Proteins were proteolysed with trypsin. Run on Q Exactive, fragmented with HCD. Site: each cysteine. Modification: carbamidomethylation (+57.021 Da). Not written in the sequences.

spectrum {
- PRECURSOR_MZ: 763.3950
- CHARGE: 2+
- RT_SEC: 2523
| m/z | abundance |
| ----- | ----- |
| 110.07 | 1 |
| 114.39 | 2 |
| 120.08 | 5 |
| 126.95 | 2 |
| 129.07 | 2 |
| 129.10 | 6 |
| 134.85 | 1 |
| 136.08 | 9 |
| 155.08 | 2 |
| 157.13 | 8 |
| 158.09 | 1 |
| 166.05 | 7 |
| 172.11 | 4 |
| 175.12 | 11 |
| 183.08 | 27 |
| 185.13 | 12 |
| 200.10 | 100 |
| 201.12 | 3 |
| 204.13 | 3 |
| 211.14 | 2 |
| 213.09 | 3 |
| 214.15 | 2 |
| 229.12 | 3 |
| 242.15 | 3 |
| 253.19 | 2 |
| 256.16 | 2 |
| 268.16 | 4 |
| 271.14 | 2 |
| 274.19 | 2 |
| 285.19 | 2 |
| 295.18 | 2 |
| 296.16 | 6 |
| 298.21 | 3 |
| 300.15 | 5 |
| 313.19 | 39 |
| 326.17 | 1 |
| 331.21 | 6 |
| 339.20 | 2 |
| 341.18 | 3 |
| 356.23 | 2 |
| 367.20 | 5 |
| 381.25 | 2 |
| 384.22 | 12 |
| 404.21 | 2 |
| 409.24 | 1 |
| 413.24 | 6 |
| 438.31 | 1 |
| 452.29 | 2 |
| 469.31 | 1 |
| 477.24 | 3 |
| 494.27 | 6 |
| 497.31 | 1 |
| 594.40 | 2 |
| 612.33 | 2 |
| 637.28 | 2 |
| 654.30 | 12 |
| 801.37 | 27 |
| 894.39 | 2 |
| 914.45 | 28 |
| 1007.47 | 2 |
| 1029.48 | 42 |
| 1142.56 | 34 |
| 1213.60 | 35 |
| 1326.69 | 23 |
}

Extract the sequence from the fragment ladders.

From precursor m/z 763.3950 and charge 2+, the neutral mass comes to 1524.775 Da.

y series | from C-terminus | start H2O + H+ (19.018):
y1 175.12: +156.10 = R
y2 274.19: +99.07 = V
y3 331.21: +57.02 = G
y4 494.27: +163.06 = Y
y5 654.30: +160.03 = C(+57.02)
y6 801.37: +147.07 = F
y7 914.45: +113.08 = L/I
y8 1029.48: +115.03 = D
y9 1142.56: +113.08 = L/I
y10 1213.60: +71.04 = A
y11 1326.69: +113.09 = L/I
What is left from the last y ion to MH+: 199.09 = perhaps A + Q (order unknown)

b-ion series, N-terminus onward, starting at 1.007 (a proton):
b2 200.10: +199.09 = perhaps A + Q (order unknown)
b3 313.19: +113.09 = L/I
b4 384.22: +71.03 = A
b5 497.31: +113.09 = L/I
b6 612.33: +115.02 = D

The steps fix [gap 199.09]LALDLFCYGVR, where a mass stands for residues that they leave open. Any L could be I.

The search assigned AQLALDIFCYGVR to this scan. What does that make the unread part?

- AQ: calculated 199.096, observed 199.09
Its calculated mass is 1524.776 Da, and the precursor gives 1524.775.

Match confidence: 99%
Ions assigned: 200.10 = b(2) | 1029.48 = y(8) | 313.19 = b(3) | 1213.60 = y(10) | 1142.56 = y(9) | 914.45 = y(7) | 183.08 = b(2)-NH3 | 801.37 = y(6) | 1326.69 = y(11) | 185.13 = LA internal | 654.30 = y(5) | 384.22 = b(4) | 175.12 = y(1) | 136.08 = Y immonium | 157.13 = LA-CO internal | 331.21 = y(3) | 413.24 = LALD internal | 494.27 = y(4) | 296.16 = b(3)-NH3 | 300.15 = ALD internal | 367.20 = b(4)-NH3 | 120.08 = F immonium | 172.11 = a(2) | 298.21 = LAL internal | 242.15 = QL internal | 229.12 = LD internal | 477.24 = y(4)-NH3 | 201.12 = LD-CO internal | 356.23 = a(4) | 214.15 = QL-CO internal | 295.18 = b(3)-H2O | 274.19 = y(2) | 637.28 = y(5)-NH3 | 612.33 = b(6) | 285.19 = a(3) | 497.31 = b(5) | 469.31 = a(5) | 158.09 = y(1)-NH3